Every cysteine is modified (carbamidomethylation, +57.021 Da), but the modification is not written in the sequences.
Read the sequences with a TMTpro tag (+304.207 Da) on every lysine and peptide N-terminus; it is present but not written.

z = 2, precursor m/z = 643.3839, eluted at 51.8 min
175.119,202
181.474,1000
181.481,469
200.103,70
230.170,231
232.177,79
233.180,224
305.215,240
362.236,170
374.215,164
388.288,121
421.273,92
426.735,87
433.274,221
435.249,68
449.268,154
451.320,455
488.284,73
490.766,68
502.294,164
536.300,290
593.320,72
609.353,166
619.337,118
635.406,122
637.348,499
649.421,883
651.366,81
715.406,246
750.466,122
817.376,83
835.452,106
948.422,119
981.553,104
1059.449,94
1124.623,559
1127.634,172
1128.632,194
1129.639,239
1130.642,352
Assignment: GSSTPTK
P(correct): 99%
Mods: only the fixed ones; Precursor mass error: -0.2 ppm; Matched intensity: 37%; Bonds covered: 5 of 6; Residues whose order the peaks leave open: P5-T6
Ion assignments:
305.22	intact tag
362.24	b1
421.27	a2
449.27	b2
451.32	y1
536.30	b3
609.35	a4
619.34	b4-H2O
637.35	b4
649.42	y3
750.47	y4
835.45	b6

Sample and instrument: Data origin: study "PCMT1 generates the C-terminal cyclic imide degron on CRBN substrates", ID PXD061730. Species listed for the study: Homo sapiens and Mus musculus. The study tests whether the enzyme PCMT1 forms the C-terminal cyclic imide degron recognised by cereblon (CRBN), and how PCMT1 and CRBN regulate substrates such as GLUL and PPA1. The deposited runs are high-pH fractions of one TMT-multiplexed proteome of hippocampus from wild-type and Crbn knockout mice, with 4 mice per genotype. Conditions of this sample: run type: fraction series; material: hippocampus; tmt channels: wild type and Crbn knockout mice (4 each); fraction: 7. The digesting enzyme was trypsin. Tandem mass spectra were obtained on Orbitrap Eclipse by means of HCD fragmentation.